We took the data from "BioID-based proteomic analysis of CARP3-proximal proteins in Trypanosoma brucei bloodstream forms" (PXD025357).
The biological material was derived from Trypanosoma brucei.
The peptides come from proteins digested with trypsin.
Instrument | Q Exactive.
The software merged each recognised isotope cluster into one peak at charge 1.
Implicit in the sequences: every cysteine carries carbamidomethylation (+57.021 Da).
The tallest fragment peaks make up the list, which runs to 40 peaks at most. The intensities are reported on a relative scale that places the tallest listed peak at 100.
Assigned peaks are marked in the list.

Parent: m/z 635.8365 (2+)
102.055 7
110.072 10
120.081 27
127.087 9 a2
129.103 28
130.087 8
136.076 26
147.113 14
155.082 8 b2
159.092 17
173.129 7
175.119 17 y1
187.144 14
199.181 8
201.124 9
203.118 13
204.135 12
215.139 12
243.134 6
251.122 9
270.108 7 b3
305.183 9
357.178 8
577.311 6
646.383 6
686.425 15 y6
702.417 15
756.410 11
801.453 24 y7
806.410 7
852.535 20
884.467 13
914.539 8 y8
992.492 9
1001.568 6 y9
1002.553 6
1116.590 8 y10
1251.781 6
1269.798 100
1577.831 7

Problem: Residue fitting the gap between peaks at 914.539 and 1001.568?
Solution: The residue matching the gap of 87.029 is serine (S), residue mass 87.032.

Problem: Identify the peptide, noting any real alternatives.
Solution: GPDSLDAVDIIR
Assignment confidence: 0.99